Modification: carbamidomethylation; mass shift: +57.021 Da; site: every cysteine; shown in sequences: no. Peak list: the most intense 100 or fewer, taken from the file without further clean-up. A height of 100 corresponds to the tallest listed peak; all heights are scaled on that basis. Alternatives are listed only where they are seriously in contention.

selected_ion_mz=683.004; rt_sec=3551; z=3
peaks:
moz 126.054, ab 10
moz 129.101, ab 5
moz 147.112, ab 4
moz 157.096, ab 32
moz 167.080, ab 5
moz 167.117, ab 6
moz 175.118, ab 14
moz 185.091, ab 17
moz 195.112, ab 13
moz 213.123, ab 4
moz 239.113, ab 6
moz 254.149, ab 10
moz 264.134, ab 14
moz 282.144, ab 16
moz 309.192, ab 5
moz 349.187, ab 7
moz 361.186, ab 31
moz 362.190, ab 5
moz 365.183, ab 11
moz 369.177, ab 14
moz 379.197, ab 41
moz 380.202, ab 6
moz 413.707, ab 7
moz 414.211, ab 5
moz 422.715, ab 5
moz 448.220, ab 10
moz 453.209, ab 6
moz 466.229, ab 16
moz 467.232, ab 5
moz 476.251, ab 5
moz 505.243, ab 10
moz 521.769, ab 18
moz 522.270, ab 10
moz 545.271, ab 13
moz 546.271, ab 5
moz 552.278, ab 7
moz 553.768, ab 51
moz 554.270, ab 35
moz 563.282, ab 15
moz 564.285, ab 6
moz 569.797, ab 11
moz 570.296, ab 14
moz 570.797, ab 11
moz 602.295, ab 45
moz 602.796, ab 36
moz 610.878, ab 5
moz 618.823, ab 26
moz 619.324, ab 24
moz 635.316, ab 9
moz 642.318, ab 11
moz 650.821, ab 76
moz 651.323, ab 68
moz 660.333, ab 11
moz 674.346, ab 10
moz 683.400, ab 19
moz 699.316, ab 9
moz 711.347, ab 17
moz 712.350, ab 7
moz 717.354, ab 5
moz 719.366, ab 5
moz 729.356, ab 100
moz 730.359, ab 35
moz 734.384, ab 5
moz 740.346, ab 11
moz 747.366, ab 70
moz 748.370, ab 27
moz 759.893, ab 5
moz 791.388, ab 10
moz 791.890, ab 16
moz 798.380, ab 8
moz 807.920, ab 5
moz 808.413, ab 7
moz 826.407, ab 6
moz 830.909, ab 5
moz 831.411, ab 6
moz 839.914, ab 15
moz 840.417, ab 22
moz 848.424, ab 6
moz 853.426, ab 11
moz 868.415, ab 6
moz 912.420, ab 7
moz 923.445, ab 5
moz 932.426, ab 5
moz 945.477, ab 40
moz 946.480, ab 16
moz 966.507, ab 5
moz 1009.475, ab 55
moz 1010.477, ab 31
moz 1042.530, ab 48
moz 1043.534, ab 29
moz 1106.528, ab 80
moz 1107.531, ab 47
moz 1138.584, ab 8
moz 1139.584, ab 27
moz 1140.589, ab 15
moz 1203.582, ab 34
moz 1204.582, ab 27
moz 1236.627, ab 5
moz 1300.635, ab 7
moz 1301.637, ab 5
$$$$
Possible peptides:
#1 PSPSPPPSPPPPNVM(ox)VYDR (low, 50%)
#2 SPPSPPPSPPPPNVM(ox)VYDR (very low, 20%)
These differ by one swap of neighbours.
Measured neutral mass: 2045.990 Da
Assignments, taking the likeliest candidate:
a2: 157.096
b2-18: 167.080
internal PP-28: 167.117
y1: 175.118
b2: 185.091
internal PP: 195.112
a3: 254.149
b3-18: 264.134
b3: 282.144
b4: 369.177
internal PSPP: 379.197
internal PSPP 13C: 380.202
b5-18: 448.220
y3: 453.209
b5: 466.229
b5 13C: 467.232
internal PSPPP: 476.251
y8^2: 505.243
y9-64^2: 521.769
y9-64^2 13C: 522.270
b6-18: 545.271
b6-18 13C: 546.271
y4: 552.278
y9^2: 553.768
y9^2 13C: 554.270
b6: 563.282
b6 13C: 564.285
y10-64^2: 570.296
y10-64^2 13C: 570.797
y10^2: 602.295
y10^2 13C: 602.796
y11-64^2: 618.823
y11-64^2 13C: 619.324
y5-64: 635.316
b7-18: 642.318
y11^2: 650.821
y11^2 13C: 651.323
b7: 660.333
y5: 699.316
b8-18: 729.356
b8-18 13C: 730.359
y6-64: 734.384
b8: 747.366
b8 13C: 748.370
y14^2: 791.388
y14^2 13C: 791.890
y6: 798.380
y15-64^2: 807.920
b9-18: 826.407
y15-18^2: 830.909
y15-17^2: 831.411
y15^2: 839.914
y15^2 13C: 840.417
y7-64: 848.424
y7: 912.420
y8-64: 945.477
y8-64 13C: 946.480
y8: 1009.475
y8 13C: 1010.477
y9-64: 1042.530
y9-64 13C: 1043.534
y9: 1106.528
y9 13C: 1107.531
y10-64: 1139.584
y10-64 13C: 1140.589
y10: 1203.582
y10 13C: 1204.582
y11: 1300.635
y11 13C: 1301.637

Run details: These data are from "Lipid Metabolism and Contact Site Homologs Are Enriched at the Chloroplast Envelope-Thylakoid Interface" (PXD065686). The sample material stems from Lathyrus oleraceus. Recorded for this sample: material: chloroplast membrane fraction; extract: sucrose gradient membrane fraction, in-gel tryptic digest. Digestion protease: trypsin. The peptides were measured on Orbitrap Eclipse.